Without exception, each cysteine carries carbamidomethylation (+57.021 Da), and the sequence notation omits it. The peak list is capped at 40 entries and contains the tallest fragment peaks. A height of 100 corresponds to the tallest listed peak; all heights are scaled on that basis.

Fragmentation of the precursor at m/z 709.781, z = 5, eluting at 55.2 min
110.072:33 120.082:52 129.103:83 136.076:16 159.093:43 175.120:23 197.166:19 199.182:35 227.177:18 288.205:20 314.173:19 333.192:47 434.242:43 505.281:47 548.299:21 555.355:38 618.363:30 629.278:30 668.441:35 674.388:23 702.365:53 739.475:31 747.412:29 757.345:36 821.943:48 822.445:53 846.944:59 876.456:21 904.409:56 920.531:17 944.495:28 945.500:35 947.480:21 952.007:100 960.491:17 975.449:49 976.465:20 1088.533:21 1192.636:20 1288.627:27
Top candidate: KLIAEIAFQYRHGDPIPRVEYTAEEIATWK
Confidence: 90%
Calculated mass: 3543.8514 Da
Matched intensity: 65%
Protein match: Tyrosine 3-monooxygenase (TH, P07101)
Protein positions: 235-264
Taxon: Homo sapiens
Order not shown by the fragments: K1-E5, F8-D14, P15-I16, P17-T22, W29-K30
Ion assignments:
333.192	y2 +WK
434.242	y3 +T
505.281	y4 +A
618.363	y5 +I
747.412	y6 +E
876.456	y7 +E
947.480	y8 +A
846.944	y14++
952.007	y16++ +PI
555.355	b5
668.441	b6 +I
739.475	b7 +A
821.943	b14++
548.299	b14+++
129.103	y1-H2O
199.182	int. LI-CO
227.177	int. LI
314.173	int. IAE
110.072	immonium H
120.082	immonium F
136.076	immonium Y
159.093	immonium W
822.445	b14++ iso1

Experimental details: The sample was prepared from Homo sapiens. Protease: trypsin. The spectra were recorded with HCD fragmentation.